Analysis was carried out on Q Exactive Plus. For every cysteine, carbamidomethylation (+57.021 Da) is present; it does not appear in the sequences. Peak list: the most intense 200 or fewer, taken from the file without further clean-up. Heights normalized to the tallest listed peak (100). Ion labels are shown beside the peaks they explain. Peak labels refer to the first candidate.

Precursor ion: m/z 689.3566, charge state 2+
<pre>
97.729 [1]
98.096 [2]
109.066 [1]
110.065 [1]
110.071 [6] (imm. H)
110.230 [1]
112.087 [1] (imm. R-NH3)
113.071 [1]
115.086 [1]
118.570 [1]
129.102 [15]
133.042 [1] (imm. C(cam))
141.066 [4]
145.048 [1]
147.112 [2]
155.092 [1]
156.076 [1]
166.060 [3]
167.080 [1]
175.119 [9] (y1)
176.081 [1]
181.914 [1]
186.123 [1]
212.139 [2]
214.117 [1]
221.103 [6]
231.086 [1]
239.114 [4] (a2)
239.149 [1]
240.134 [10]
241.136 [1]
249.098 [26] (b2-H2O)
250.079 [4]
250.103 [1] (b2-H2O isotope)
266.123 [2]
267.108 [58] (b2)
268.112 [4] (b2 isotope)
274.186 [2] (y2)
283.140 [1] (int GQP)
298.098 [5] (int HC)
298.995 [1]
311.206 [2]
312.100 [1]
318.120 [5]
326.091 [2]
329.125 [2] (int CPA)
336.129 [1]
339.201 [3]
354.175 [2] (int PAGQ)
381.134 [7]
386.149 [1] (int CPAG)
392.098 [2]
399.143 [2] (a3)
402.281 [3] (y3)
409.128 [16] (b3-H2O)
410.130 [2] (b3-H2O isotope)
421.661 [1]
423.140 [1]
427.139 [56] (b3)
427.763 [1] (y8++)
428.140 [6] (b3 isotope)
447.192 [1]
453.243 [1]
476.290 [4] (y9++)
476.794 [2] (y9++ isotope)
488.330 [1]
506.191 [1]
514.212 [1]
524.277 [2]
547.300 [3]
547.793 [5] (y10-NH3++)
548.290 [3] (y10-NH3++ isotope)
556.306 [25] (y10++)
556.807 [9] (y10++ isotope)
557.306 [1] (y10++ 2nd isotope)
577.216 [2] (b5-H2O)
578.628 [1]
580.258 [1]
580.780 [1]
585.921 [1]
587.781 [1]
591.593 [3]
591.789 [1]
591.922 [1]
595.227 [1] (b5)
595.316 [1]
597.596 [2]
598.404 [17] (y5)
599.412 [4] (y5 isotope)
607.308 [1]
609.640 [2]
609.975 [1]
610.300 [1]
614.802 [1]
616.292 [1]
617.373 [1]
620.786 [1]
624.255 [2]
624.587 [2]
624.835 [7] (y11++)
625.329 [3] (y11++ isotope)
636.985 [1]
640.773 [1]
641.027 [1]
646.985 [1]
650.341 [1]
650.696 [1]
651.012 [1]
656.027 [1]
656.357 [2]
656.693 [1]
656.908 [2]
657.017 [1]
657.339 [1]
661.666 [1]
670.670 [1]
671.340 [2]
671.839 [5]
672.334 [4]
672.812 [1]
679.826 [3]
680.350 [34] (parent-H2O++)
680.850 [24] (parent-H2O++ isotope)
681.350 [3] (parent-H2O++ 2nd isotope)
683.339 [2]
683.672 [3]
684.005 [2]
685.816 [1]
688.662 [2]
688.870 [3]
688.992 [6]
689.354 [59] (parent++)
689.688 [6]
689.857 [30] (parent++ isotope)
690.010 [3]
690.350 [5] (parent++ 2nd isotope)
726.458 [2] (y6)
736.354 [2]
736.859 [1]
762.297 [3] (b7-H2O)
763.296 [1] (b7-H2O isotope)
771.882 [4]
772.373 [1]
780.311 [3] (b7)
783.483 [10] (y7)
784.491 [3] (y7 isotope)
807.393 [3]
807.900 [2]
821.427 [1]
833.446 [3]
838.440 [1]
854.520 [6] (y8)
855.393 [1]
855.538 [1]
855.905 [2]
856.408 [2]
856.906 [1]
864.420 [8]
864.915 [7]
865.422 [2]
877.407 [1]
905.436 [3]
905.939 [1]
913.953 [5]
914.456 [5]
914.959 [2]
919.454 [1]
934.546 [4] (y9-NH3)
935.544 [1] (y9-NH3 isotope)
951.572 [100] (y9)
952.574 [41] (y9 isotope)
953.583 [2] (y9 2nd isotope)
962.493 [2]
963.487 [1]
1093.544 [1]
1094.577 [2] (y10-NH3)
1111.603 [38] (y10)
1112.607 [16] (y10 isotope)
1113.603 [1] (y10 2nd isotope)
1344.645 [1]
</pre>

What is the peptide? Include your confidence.
EHCPAGQPVKVR, high